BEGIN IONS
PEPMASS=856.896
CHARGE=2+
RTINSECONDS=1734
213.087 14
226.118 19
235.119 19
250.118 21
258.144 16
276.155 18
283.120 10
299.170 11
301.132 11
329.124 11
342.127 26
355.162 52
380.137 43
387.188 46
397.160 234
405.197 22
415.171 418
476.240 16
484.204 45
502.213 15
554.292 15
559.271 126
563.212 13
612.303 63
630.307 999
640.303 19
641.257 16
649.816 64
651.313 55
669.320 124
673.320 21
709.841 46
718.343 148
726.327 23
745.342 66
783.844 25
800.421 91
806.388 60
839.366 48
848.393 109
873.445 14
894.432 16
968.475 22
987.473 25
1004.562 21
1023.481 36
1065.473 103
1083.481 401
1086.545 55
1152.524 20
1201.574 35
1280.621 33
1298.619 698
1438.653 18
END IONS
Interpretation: NYHPDVNKDPGAEEK - 0.99
Modifications: none
Calculated mass: 1711.7802 Da
Neutral mass: 1711.777 Da
Order taken from the database: N1-Y2, P10-G11
Ions assigned: 630.307 = y6; 1298.619 = y12; 415.171 = b3; 1083.481 = b9; 397.160 = b3-H2O; 718.343 = y13++; 669.320 = internal PDVNKD; 848.393 = precursor-NH3++; 1065.473 = b9-H2O; 745.342 = y7; 649.816 = y12++; 612.303 = y6-H2O; 1086.545 = y10; 355.162 = internal PGAE; 387.188 = y3-H2O; 709.841 = y13-NH3++; 484.204 = internal PGAEE; 1201.574 = y11; 1280.621 = y12-H2O; 987.473 = y9; 783.844 = b14++; 726.327 = b6; 405.197 = y3; 968.475 = b8; 250.118 = a2; 226.118 = internal PGA; 235.119 = internal HP; 276.155 = y2; 258.144 = y2-H2O; 476.240 = y4; 554.292 = internal PDVNK; 213.087 = internal PD; 873.445 = y8; 301.132 = internal YH

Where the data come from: The sample was sourced from Arabidopsis thaliana. The study maps the protein interaction landscape of the plant SnRK1 kinase complex in Arabidopsis. This part holds affinity purification–mass spectrometry runs of GSrhino-tagged SnRK1 subunits and interactors, expressed in cell cultures or seedlings, with some experiments using DSP cross-linking or digitonin. For digestion, trypsin was used.